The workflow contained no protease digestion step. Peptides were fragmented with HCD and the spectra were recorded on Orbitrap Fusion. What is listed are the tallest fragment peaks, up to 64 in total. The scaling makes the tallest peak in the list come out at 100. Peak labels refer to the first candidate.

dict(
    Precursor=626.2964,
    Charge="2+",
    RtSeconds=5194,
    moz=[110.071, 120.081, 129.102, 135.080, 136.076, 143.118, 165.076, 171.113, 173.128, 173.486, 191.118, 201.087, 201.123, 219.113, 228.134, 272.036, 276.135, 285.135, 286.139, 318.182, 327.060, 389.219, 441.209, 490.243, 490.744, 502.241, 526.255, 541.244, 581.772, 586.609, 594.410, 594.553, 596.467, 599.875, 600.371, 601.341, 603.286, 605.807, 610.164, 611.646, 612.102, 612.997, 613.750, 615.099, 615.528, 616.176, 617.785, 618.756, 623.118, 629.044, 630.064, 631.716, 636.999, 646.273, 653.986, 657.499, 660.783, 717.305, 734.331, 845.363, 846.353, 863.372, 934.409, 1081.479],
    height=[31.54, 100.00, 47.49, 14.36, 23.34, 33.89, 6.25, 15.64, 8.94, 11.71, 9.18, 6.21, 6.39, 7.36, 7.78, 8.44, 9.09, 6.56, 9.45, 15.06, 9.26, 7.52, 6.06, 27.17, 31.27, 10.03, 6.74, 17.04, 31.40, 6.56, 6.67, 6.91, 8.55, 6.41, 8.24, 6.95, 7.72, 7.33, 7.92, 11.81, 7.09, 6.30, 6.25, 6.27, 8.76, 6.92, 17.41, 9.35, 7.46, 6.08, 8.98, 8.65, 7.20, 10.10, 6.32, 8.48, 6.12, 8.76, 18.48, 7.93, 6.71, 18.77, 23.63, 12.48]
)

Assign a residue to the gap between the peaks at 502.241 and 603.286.
Gap of 101.045 observed, consistent with residue mass 101.048 for threonine (T).

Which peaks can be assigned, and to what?
502.24	y4+
603.29	y5+ +T
734.33	y6+ +M
863.37	y7+ +E
934.41	y8+ +A
1081.48	y9+ +F
541.24	y9++
171.11	b2+ +GL
318.18	b3+ +F
389.22	b4+ +A
581.77	b10++
201.09	y2-NH3+
717.31	y6-NH3+
845.36	y7-H2O+
846.35	y7-NH3+
143.12	a2+
617.79	p-NH3++
191.12	int. FA-CO
219.11	int. FA
276.14	int. FQ
285.14	int. HF
110.07	immonium H
120.08	immonium F

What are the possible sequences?
GLFAEMTHFQA, very strong

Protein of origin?
Rho guanine nucleotide exchange factor 2 (ARHGEF2, Q92974), residues 613 to 623.

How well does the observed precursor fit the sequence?
Calculated m/z 626.2950 implies an error of +2.3 ppm.